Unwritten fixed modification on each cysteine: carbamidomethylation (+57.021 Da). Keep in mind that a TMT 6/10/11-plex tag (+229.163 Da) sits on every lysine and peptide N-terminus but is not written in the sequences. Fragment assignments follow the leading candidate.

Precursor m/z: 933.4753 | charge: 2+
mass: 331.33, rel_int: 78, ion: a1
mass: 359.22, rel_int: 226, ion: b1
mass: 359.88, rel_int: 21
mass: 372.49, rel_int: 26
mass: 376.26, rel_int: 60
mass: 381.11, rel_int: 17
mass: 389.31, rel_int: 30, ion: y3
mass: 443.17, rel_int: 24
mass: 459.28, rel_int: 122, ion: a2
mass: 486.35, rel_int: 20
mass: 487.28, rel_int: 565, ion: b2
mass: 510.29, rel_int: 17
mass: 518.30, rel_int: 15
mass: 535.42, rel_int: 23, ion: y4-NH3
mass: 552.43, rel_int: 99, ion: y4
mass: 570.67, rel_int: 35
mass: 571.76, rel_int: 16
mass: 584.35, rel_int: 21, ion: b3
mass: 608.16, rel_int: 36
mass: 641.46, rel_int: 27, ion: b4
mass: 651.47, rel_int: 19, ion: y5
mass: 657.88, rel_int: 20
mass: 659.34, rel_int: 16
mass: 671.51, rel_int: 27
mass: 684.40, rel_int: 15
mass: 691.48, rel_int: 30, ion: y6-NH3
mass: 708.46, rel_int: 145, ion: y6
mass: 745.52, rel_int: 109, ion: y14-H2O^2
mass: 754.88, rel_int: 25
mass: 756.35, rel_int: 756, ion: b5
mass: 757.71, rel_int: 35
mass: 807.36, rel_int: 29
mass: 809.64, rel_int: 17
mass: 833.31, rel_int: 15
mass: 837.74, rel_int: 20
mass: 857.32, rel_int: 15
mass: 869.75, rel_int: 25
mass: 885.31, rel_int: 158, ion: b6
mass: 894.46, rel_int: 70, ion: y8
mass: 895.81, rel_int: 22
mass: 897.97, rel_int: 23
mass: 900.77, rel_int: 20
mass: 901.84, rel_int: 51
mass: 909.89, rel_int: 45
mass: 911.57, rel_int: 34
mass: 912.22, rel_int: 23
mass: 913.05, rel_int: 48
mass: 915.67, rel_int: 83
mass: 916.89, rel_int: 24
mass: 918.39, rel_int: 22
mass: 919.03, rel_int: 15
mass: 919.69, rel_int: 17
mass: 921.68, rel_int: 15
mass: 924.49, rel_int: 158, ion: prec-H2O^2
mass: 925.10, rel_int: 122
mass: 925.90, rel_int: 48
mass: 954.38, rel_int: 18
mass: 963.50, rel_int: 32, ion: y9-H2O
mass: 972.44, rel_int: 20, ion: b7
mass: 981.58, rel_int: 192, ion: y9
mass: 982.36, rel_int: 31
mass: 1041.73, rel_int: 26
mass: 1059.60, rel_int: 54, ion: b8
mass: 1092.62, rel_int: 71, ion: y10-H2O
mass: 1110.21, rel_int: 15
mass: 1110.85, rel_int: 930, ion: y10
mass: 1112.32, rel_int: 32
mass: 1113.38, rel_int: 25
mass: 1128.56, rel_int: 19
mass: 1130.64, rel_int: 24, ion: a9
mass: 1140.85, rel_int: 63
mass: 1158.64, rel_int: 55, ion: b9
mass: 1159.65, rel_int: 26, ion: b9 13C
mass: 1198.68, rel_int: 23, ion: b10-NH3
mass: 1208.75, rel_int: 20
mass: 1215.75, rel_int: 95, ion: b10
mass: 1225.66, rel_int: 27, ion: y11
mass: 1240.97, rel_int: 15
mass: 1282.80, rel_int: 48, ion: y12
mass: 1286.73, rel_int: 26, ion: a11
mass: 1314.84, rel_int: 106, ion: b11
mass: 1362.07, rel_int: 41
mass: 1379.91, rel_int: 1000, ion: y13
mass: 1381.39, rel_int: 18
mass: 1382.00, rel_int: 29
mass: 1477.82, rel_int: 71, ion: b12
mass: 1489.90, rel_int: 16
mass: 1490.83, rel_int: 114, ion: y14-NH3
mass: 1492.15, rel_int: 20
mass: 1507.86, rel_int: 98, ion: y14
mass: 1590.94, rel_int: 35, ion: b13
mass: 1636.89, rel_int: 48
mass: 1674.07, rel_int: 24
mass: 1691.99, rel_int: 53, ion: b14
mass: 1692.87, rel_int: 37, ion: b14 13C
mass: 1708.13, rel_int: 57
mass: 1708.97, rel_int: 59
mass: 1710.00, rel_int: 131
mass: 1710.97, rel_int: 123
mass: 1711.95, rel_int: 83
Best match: EQPGDESSVGVYLTR, probability 99%
PTMs: only the fixed ones
Elemental formula: C77[13C]4H129N20[15N]O29
Mass error: -0.5 ppm
Matched intensity: 74%
Backbone bonds with an ion: 14 of 14
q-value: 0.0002
Protein: Uncharacterized protein (PAPYR_4755, A0ABQ8UPG9)
Organism: Paratrimastix pyriformis
Neutral mass: 1864.936 Da

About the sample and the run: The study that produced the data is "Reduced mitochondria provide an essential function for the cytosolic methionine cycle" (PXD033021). Sampled organism(s): Paratrimastix pyriformis. Sample details: material: cells; tmt channels: differential centrifugation subcellular fractions (LOPIT). Protease: trypsin. Mass spectrometer Orbitrap Fusion, fragmentation CID. Fragments were measured at unit resolution, so match them within 0.5 m/z.